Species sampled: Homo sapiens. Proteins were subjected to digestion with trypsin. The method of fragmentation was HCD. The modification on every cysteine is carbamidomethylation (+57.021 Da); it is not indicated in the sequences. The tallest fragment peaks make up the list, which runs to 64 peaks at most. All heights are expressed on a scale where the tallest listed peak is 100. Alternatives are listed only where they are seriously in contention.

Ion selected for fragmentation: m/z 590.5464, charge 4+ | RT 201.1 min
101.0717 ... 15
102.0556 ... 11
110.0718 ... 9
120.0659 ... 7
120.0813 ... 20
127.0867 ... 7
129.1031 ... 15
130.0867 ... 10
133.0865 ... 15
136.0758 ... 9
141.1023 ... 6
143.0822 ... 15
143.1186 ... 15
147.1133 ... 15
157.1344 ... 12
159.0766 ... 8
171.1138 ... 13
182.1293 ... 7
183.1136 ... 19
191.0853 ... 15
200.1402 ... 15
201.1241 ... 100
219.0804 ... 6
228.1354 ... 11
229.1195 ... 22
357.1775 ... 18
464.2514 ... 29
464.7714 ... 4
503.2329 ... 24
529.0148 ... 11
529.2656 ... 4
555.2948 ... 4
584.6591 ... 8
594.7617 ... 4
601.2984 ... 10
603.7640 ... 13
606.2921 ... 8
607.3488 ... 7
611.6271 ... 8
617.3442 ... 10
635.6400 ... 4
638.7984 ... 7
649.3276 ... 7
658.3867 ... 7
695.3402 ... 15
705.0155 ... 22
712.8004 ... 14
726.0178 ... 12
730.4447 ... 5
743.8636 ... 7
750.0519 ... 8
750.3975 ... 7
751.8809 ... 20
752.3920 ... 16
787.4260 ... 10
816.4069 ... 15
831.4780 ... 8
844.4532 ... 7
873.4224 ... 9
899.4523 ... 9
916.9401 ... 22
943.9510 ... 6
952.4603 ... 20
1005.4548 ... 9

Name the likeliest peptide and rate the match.
DIQVASNEILRDPCFHPGYK
Confidence: 0.99
Close rivals: none

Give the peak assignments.
y1 +K at 147.1133, y4 +PGY at 464.2514, y8 at 1005.4548, y8^2 at 503.2329, y10^2 +RD at 638.7984, y11^2 +L at 695.3402, y12^2 +I at 751.8809, y13^2 +E at 816.4069, y14^2 +N at 873.4224, y15^2 +S at 916.9401, y15^3 at 611.6271, y16^2 +A at 952.4603, b2 +DI at 229.1195, b3 +Q at 357.1775, y1-18 at 129.1031, y1-17 at 130.0867, y16-17^2 at 943.9510, a2 at 201.1241, VA-28 internal at 143.1186, AS internal at 159.0766, VA internal at 171.1138, QV-28 internal at 200.1402, QV internal at 228.1354, Q immonium at 101.0717, E immonium at 102.0556, H immonium at 110.0718, F immonium at 120.0813, Y immonium at 136.0758

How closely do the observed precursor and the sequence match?
A theoretical m/z of 590.5429 puts the error at +5.9 ppm.

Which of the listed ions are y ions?
y1, y4, y8, y10, y11, y12, y13, y14, y15 and y16.

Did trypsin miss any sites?
Cleavage did not occur after R11; the total is 1.

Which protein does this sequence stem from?
Ectonucleoside triphosphate diphosphohydrolase 1 (ENTPD1, P49961), residues 269 to 288.